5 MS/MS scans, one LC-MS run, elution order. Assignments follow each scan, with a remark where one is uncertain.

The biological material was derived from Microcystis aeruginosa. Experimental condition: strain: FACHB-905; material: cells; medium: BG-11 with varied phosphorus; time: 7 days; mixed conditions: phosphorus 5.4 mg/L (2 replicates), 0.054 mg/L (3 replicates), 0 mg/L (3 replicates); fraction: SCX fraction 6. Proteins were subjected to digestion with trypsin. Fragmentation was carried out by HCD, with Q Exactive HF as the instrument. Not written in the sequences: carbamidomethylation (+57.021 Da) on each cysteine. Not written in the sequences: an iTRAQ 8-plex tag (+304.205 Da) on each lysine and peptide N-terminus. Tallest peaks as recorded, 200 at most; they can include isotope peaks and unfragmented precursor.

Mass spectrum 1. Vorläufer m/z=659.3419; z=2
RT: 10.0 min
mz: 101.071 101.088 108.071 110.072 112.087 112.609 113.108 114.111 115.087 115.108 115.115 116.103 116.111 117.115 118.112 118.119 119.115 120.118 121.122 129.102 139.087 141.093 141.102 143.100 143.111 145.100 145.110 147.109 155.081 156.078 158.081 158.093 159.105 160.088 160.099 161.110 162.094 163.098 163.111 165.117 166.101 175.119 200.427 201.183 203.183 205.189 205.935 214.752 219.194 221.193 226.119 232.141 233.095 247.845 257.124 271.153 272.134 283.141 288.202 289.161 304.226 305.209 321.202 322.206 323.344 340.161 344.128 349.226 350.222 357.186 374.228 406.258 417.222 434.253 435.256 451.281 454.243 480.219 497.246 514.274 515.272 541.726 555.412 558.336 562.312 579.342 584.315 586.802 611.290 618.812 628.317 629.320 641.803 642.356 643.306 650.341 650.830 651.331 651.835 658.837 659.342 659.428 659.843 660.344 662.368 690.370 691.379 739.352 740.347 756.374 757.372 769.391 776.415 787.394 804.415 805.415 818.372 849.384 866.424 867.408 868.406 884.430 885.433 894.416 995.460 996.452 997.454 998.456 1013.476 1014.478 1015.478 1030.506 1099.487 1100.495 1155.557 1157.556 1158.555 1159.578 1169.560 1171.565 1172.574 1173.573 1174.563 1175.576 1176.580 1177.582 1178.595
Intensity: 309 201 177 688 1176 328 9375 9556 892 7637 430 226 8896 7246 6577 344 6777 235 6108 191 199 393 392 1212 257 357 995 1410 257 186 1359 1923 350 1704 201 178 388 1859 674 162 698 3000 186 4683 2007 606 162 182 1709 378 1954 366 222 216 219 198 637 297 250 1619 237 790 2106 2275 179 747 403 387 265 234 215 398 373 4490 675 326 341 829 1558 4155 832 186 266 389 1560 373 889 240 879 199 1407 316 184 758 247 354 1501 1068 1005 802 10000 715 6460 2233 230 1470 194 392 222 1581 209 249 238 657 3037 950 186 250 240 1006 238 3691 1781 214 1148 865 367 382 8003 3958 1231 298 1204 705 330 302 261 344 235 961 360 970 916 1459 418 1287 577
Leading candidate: EQQNPQGGR (confident)
Monoisotopic mass: 1316.6740 Da; Matched intensity: 64%; Protein match: Ferredoxin--NADP reductase (petH, B0JT35); Position in protein: 321-329; Order not fixed by the main ion series: none
Fragment annotation:
ion	m/z
precursor++	659.342
reporter	114.111
reporter	113.108
reporter	116.111
reporter	115.108
reporter	117.115
reporter	119.115
reporter	118.112
precursor++ M+1	659.843
reporter	121.122
b1	434.253
y5	514.274
y8	884.430
b4	804.415
y1	175.119
precursor++ M+2	660.344
y1-NH3	158.093
y8 M+1	885.433
y3	289.161
y7	756.374
b2	562.312
y5-NH3	497.246
precursor-NH3++	650.830
b3	690.370
y6	628.317
immonium R-NH3	112.087
precursor-NH3++ M+1	651.331
y8-NH3	867.408
precursor-NH3++ M+2	651.835
b4 M+1	805.415
y6-NH3	611.290
internal QNP	340.161
b1 M+1	435.256
b4-NH3	787.394
y3-NH3	272.134
reporter	115.115
a1	406.258
y7-NH3	739.352
y4	417.222
y2	232.141
precursor-H2O++	650.341
reporter	118.119
y6 M+1	629.320
immonium Q	101.071
internal PQG	283.141
a4	776.415
y8-NH3 M+1	868.406
reporter	120.118
a3	662.368
reporter	116.103
y7 M+1	757.372
y3-H2O	271.153
b3 M+1	691.379

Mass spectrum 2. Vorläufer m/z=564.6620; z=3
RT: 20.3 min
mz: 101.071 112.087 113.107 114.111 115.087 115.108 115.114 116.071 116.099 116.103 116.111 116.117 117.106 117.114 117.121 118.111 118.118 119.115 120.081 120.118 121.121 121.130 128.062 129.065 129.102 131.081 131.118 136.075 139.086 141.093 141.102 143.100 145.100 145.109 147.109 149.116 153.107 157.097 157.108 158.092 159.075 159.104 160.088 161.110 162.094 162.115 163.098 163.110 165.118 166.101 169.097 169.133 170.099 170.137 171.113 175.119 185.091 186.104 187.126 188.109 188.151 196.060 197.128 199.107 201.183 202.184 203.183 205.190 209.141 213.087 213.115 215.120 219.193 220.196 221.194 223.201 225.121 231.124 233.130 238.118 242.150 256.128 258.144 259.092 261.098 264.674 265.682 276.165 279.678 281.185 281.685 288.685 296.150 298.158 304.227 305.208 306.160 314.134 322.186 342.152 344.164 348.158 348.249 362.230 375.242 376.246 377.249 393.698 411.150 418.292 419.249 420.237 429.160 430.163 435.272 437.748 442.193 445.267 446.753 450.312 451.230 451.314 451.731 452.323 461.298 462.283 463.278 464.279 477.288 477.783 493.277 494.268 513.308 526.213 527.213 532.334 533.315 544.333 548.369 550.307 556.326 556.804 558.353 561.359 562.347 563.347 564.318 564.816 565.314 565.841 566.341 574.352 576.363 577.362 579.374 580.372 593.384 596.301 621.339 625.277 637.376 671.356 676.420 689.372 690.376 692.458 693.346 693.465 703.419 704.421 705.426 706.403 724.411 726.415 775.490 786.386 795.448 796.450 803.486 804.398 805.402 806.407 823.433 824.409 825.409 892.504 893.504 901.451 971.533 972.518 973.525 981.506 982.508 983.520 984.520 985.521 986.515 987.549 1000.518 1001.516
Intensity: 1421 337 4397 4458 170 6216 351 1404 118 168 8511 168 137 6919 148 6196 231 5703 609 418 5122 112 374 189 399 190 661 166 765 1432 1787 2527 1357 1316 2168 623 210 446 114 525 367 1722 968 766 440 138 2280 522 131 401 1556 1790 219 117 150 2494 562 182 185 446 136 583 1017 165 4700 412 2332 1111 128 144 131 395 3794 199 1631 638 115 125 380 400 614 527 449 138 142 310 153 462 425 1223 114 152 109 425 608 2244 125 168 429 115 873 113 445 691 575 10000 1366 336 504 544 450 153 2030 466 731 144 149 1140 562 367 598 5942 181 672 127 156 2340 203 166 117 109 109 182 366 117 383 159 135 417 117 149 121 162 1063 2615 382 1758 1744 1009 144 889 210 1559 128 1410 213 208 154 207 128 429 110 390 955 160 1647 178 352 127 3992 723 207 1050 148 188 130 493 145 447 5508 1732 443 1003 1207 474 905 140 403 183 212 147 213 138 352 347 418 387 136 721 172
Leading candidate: APTDDPVIQK (confident)
Monoisotopic mass: 1690.9715 Da; Matched intensity: 49%; Protein match: Protein translocase subunit SecA (secA, B0JLJ4); Position in protein: 611-620; Order not fixed by the main ion series: P2-D4
Fragment annotation:
ion	m/z
b1	376.246
reporter	116.111
reporter	117.114
reporter	115.108
reporter	118.111
y1	451.314
reporter	119.115
b5	804.398
reporter	121.121
reporter	114.111
reporter	113.107
y2-NH3	562.347
tag ion	305.208
internal PTDD	429.160
b5 M+1	805.402
y3	692.458
immonium Q	101.071
y2	579.374
b1 M+1	377.249
y2-H2O	561.359
b4	689.372
b7	1000.518
internal PTDD M+1	430.163
a1	348.249
b5 M+2	806.407
reporter	120.118
b6	901.451
y2-NH3 M+1	563.347
internal PTDDP	526.213
y3 M+1	693.465
reporter	115.114
reporter	118.118
y2 M+1	580.372
a7	972.518
b7 M+1	1001.516
reporter	116.103
internal PTD	314.134
reporter	116.117
b4 M+1	690.376
reporter	117.121
a7 M+1	973.525
reporter	117.106
b5-H2O	786.386
internal PTDDPV	625.277
internal PTDDP M+1	527.213
b4-H2O	671.356

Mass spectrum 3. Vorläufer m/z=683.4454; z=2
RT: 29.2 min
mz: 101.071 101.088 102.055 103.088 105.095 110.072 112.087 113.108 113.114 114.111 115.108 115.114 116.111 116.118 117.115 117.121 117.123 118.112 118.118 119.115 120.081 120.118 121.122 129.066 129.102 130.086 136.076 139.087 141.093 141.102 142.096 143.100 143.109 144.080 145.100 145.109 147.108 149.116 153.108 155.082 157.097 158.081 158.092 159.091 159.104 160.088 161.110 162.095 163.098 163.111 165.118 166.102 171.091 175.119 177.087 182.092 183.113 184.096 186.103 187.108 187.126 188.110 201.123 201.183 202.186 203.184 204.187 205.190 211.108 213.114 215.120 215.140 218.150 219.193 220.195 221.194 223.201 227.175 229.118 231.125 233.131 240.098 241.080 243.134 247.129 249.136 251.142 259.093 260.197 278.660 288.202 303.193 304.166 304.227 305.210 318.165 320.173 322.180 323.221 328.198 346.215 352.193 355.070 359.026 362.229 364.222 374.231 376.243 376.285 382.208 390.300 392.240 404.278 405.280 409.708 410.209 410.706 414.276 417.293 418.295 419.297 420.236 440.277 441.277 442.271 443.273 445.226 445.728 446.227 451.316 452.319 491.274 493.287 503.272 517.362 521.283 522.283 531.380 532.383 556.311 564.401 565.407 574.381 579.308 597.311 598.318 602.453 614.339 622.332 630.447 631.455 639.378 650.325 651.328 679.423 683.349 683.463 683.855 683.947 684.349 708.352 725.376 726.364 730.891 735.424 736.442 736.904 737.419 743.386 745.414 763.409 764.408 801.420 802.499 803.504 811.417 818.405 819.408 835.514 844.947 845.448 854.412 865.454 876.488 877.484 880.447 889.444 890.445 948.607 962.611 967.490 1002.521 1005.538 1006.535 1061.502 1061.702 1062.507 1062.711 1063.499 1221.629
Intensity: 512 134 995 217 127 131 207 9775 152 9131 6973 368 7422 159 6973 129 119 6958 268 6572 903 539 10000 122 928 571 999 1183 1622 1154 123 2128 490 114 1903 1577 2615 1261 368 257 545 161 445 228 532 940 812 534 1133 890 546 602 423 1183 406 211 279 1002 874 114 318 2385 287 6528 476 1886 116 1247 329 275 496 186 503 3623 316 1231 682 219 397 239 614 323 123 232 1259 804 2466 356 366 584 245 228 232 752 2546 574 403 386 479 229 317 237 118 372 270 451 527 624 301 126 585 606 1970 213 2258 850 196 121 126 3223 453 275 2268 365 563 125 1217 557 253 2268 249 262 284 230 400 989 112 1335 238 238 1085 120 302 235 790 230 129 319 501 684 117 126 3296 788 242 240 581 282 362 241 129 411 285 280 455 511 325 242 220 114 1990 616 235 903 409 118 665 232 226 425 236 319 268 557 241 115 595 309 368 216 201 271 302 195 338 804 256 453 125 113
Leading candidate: LLVGDLK (likely) / ILVGDLK (unlikely)
Leucine and isoleucine cannot be told apart here.
Fragment annotation for the leading candidate:
ion	m/z
reporter	121.122
reporter	113.108
reporter	114.111
reporter	116.111
reporter	115.108
reporter	117.115
reporter	118.112
reporter	119.115
b1	418.295
tag ion	305.210
y1	451.316
b2	531.380
y2	564.401
b5	802.499
b3	630.447
a1	390.300
reporter	120.118
y4	736.442
b1 M+1	419.297
b5 M+1	803.504
y6	948.607
reporter	115.114
reporter	118.118
y1 M+1	452.319
y3	679.423
b2 M+1	532.383
y5	835.514
reporter	116.118
reporter	113.114
reporter	117.121
a3	602.453
y2 M+1	565.407
b3 M+1	631.455

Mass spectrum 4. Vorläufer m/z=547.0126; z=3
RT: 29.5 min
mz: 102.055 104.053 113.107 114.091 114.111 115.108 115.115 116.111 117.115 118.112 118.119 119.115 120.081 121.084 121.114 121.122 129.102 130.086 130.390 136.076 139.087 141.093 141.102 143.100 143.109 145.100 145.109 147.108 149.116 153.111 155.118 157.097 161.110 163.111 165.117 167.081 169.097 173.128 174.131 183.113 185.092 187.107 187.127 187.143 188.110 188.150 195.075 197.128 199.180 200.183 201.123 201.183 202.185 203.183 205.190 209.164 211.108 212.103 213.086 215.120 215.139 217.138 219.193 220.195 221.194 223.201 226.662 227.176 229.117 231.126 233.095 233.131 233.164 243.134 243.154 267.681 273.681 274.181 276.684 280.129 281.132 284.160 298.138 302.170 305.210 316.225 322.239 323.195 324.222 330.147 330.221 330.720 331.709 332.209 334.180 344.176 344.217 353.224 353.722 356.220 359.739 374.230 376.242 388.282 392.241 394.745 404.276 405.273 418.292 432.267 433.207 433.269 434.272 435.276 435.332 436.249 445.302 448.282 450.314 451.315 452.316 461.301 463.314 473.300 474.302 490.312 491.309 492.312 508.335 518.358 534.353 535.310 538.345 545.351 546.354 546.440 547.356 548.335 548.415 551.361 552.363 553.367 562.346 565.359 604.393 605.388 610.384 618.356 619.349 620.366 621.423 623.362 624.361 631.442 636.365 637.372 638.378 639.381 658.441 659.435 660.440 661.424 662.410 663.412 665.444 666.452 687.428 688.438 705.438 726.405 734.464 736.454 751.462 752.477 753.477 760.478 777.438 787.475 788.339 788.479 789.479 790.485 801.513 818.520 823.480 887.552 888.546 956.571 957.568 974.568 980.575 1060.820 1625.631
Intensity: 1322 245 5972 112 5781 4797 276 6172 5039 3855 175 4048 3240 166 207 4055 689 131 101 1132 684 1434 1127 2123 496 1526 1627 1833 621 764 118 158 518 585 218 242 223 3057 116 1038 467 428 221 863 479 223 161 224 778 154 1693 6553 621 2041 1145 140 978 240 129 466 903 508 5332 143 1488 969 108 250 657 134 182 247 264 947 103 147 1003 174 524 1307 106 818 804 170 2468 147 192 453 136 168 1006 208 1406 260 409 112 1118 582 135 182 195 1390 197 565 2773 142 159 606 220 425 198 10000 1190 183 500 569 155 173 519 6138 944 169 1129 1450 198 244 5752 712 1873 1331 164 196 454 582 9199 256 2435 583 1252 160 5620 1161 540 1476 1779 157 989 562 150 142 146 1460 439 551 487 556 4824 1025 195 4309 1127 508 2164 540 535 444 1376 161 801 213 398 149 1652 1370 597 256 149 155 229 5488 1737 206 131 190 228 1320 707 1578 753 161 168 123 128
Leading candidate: QLIEVSLTK (confident)
Monoisotopic mass: 1638.0177 Da; Matched intensity: 43%; Protein match: Small ribosomal subunit protein uS5 (rpsE, B0JHY7); Position in protein: 76-84; Order not fixed by the main ion series: none
Fragment annotation:
ion	m/z
b1	433.269
reporter	116.111
y1	451.315
reporter	113.107
reporter	114.111
y2	552.363
b4	788.479
reporter	117.115
reporter	115.108
b3	659.435
reporter	121.122
reporter	119.115
reporter	118.112
tag ion	305.210
b4 M+1	789.479
b6-H2O	956.571
y4	752.477
a2	518.358
immonium E	102.055
b5	887.552
b1 M+1	434.272
y2 M+1	553.367
b3 M+1	660.440
y1 M+1	452.316
internal SLT-H2O	284.160
b6-H2O M+1	957.568
a1	405.273
y4 M+1	753.477
a3	631.442
y3	665.444
y2++	276.684
y3 M+1	666.452
y4-H2O	734.464
reporter	115.115
a4	760.478
reporter	121.114
b4 M+2	790.485
b1 M+2	435.276
reporter	118.119
internal SLT	302.170
y2-H2O	534.353
b6	974.568
y2-H2O++	267.681
y3-H2O++	324.222

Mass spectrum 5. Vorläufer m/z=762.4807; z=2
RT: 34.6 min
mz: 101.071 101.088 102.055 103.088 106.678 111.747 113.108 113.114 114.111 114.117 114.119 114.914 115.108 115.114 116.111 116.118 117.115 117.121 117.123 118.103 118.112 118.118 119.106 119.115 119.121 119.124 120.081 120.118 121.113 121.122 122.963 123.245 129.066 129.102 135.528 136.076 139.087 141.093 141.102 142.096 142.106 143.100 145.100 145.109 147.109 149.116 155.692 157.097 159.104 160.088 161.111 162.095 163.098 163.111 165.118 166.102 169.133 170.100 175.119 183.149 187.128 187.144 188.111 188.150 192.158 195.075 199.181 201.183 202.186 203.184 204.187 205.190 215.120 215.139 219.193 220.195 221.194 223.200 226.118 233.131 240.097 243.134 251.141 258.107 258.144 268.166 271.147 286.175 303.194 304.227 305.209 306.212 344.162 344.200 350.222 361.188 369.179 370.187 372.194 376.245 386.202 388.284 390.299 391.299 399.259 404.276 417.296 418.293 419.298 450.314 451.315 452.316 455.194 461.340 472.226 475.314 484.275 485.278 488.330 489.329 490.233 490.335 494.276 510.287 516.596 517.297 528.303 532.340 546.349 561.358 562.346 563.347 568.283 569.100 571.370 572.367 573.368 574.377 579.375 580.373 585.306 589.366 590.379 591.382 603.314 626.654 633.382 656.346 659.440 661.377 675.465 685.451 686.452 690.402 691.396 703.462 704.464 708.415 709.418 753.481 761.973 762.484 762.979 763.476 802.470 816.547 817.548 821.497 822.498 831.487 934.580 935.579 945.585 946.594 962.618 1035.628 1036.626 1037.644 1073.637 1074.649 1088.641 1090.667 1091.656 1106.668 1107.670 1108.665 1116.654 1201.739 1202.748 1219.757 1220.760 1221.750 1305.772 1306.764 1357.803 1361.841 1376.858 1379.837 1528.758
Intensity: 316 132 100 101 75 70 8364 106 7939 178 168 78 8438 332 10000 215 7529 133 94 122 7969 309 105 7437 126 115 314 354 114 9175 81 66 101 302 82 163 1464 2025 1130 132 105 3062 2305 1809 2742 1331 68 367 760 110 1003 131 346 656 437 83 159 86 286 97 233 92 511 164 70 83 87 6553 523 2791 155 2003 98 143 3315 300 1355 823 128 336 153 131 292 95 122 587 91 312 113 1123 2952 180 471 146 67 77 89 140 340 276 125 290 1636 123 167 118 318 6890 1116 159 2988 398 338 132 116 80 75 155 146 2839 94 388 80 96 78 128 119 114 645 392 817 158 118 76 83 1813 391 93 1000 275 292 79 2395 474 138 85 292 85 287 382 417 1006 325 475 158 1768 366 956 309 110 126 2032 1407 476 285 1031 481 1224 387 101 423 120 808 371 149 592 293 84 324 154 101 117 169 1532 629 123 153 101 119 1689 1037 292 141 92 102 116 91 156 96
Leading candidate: IATILEQK (confident)
Monoisotopic mass: 1522.9544 Da; Matched intensity: 67%; Protein match: inositol-phosphate phosphatase (MAE_12590, B0JT37); Position in protein: 205-212; Order not fixed by the main ion series: none
Fragment annotation:
ion	m/z
reporter	116.111
reporter	121.122
reporter	115.108
reporter	113.108
reporter	118.112
reporter	114.111
reporter	117.115
reporter	119.115
b1	418.293
y1	451.315
tag ion	305.209
b2	489.329
b3	590.379
precursor++	762.484
b3-H2O	572.367
b4	703.462
a1	390.299
y7	1106.668
precursor++ M+1	762.979
y4	821.497
b1 M+1	419.298
b5	816.547
b4-H2O	685.451
y2	579.375
y3	708.415
y2-NH3	562.346
b6	945.585
y7 M+1	1107.670
y6	1035.628
internal ATI-H2O	268.166
b5 M+1	817.548
precursor++ M+2	763.476
y3-H2O	690.402
b3 M+1	591.382
y5	934.580
a4	675.465
y1 M+1	452.316
y2-H2O	561.358
b3-H2O M+1	573.368
b2 M+1	490.335
y4 M+1	822.498
b6 M+1	946.594
b4 M+1	704.464
reporter	120.118
reporter	115.114
b4-H2O M+1	686.452
b7	1073.637
immonium Q	101.071
internal ATI	286.175
reporter	118.118
y3 M+1	709.418
y6 M+1	1036.626
y2 M+1	580.373
reporter	116.118
tag ion M+1	306.212
reporter	114.117
reporter	114.119
internal ATIL	399.259
y2-NH3 M+1	563.347
b7 M+1	1074.649
reporter	117.121
a2	461.340
reporter	119.121
a1 M+1	391.299
y7 M+2	1108.665
reporter	118.103
y5 M+1	935.579
reporter	121.113
precursor-H2O++	753.481
reporter	113.114
reporter	119.106
immonium E	102.055
b3-H2O M+2	574.377
internal ILEQ	484.275